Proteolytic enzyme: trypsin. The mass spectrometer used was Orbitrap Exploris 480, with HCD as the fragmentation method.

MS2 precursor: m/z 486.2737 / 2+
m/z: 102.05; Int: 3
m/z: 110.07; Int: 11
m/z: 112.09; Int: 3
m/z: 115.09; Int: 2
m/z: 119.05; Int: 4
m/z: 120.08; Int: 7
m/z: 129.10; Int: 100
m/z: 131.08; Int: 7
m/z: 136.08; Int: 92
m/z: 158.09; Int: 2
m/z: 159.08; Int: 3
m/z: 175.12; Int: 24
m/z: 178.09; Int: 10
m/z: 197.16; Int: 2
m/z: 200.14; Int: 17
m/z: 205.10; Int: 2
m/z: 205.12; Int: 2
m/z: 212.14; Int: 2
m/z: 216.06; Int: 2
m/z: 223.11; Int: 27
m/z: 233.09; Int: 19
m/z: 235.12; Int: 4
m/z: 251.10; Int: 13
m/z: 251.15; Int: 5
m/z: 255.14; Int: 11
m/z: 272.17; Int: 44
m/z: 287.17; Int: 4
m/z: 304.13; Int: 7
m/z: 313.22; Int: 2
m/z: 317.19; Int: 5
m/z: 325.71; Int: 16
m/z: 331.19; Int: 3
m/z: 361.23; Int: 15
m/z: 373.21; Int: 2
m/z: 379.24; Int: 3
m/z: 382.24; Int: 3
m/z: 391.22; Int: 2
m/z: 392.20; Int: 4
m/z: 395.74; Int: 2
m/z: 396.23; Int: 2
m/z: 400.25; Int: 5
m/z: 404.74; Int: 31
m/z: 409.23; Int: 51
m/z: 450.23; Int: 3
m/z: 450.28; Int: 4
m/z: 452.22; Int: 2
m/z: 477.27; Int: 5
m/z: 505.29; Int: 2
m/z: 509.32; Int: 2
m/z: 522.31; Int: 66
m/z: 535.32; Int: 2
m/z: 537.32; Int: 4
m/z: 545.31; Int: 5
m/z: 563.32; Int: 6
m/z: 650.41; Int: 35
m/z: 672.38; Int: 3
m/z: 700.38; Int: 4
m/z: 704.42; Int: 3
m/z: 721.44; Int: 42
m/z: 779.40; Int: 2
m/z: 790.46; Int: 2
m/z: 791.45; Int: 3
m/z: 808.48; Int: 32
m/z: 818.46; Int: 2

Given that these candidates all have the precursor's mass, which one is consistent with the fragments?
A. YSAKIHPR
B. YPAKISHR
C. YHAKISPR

YSAKIHPR, choice A.

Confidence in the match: 99%
Fragment matches: 175.12 (y1) | 272.17 (y2) | 409.23 (y3) | 522.31 (y4) | 650.41 (y5) | 325.71 (y5^2) | 721.44 (y6) | 361.23 (y6^2) | 808.48 (y7) | 404.74 (y7^2) | 251.10 (b2) | 450.23 (b4) | 563.32 (b5) | 700.38 (b6) | 158.09 (y1-NH3) | 255.14 (y2-NH3) | 391.22 (y3-H2O) | 392.20 (y3-NH3) | 505.29 (y4-NH3) | 317.19 (y5-NH3^2) | 704.42 (y6-NH3) | 790.46 (y7-H2O) | 791.45 (y7-NH3) | 395.74 (y7-H2O^2) | 396.23 (y7-NH3^2) | 233.09 (b2-H2O) | 304.13 (b3-H2O) | 545.31 (b5-H2O) | 223.11 (a2) | 535.32 (a5) | 672.38 (a6) | 477.27 (precursor-H2O^2) | 131.08 (internal SA-CO) | 159.08 (internal SA) | 200.14 (internal AK) | 235.12 (internal HP) | 251.15 (internal IH) | 287.17 (internal SAK) | 313.22 (internal AKI) | 379.24 (internal KIH) | 400.25 (internal SAKI) | 450.28 (internal AKIH) | 110.07 (immonium H) | 112.09 (immonium R-NH3) | 136.08 (immonium Y)